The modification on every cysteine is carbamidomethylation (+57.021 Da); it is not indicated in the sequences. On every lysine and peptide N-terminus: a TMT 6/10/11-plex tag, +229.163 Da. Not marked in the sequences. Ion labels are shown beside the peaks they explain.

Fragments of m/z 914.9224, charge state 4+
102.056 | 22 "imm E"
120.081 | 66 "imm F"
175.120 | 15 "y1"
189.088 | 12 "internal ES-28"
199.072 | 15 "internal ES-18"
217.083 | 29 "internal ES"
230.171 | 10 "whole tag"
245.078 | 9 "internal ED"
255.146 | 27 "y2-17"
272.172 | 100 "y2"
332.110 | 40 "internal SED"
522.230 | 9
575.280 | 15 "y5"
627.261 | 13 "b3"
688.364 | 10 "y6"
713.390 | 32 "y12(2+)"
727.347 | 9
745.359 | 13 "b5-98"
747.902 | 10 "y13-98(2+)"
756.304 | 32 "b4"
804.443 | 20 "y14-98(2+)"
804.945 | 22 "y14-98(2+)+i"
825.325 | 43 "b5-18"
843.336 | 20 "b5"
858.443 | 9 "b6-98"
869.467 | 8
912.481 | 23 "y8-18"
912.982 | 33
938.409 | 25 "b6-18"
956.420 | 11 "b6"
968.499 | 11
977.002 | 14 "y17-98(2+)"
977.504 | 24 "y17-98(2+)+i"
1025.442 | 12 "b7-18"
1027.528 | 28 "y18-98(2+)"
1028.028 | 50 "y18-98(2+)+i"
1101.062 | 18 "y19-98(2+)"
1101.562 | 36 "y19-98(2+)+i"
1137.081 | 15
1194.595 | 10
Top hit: S(+79.97)TEESLSEDAFTESELS(+79.97)PIREELLSSEPR (confidence 0.60); alternatively ST(+79.97)EESLSEDAFTESELS(+79.97)PIREELLSSEPR (confidence 0.40)
Protein: Oxidation resistance protein 1 (Oxr1, Q4KMM3)
Position in protein: 330-358
Organism: Mus musculus
Observed mass: 3655.660 Da

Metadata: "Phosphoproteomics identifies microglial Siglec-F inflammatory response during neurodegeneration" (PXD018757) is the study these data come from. The sample analysed here came from Mus musculus. Recorded for this sample: method: TMT labelled, phosphopeptide enrichment, LC-MS/MS. Digestion enzyme: trypsin. MS2 fragmentation method: HCD.